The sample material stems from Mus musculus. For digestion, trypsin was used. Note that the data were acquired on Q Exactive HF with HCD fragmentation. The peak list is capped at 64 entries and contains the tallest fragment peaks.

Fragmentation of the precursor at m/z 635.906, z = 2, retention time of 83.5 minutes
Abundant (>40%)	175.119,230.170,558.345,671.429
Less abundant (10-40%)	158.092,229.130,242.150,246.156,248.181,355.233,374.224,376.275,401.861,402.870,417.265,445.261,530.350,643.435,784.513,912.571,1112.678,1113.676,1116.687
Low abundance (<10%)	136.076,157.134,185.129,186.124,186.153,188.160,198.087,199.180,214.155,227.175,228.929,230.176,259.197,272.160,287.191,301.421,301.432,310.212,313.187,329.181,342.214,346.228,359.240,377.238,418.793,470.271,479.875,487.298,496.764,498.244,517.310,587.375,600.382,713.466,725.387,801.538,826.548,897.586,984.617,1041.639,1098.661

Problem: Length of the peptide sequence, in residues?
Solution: Residue count: 10.

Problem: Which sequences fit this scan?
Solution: (+229.16)-GSALILQLAR (99%)

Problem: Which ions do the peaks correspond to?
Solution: y1 = 175.119 | y2 = 246.156 | y3 = 359.240 | y4 = 487.298 | y5 = 600.382 | y6 = 713.466 | y7 = 826.548 | y8 = 897.586 | y9 = 984.617 | b1 = 287.191 | b2 = 374.224 | b3 = 445.261 | b4 = 558.345 | b5 = 671.429 | b6 = 784.513 | b7 = 912.571 | y1-NH3 = 158.092 | y2-NH3 = 229.130 | y3-NH3 = 342.214 | y4-NH3 = 470.271 | a1 = 259.197 | a2 = 346.228 | a3 = 417.265 | a4 = 530.350 | a5 = 643.435 | internal AL-CO = 157.134 | internal AL = 185.129 | internal LI-CO = 199.180 | internal LQ-CO = 214.155 | internal LI = 227.175 | internal LQ = 242.150 | internal SAL = 272.160 | internal QLA = 313.187 | internal ILQ = 355.233 | tag ion = 230.170

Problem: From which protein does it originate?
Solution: Kinesin-associated protein 3 (Kifap3, P70188), residues 152 to 161.

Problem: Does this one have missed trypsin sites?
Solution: No site was missed.

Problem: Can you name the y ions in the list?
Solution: y1, y2, y3, y4, y5, y6, y7, y8 and y9.